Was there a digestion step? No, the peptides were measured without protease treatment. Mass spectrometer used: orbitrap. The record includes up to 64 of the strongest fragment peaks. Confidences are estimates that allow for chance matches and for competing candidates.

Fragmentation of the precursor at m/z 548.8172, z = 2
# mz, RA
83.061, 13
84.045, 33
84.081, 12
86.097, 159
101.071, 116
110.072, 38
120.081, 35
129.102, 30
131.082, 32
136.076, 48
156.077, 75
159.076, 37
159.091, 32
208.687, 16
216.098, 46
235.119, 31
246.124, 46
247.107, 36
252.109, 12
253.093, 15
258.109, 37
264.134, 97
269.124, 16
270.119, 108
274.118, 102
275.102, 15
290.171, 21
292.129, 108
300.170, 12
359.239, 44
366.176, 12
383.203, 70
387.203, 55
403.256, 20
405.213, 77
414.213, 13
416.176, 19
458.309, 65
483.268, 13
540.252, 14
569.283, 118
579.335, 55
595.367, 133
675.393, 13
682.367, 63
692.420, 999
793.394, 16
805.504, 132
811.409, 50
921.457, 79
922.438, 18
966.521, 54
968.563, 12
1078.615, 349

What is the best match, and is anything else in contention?
QYLPHVARL
Reliability: confident
Other candidates: nothing close

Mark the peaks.
mz,ion
84.045,immonium Q-NH3
86.097,immonium L/I
101.071,a1
110.072,immonium H
136.076,immonium Y
235.119,internal-PH
264.134,a2
274.118,b2-H2O
275.102,b2-NH3
292.129,b2
359.239,y3
387.203,b3-H2O
403.256,y7++
405.213,b3
458.309,y4
483.268,b8++
595.367,y5
675.393,y6-NH3
692.420,y6
805.504,y7
968.563,y8

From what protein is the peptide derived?
Surfeit locus protein 4 (SURF4, O15260), residues 23 to 31.

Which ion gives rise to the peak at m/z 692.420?
Ion: y6. m/z: 692.420. Corresponds to the last 6 residues (PHVARL), charge 1+.

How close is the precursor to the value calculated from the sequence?
The theoretical value, m/z 548.8167, yields a relative error of +0.9 ppm.

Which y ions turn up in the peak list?
y3, y4, y5, y6, y7 and y8.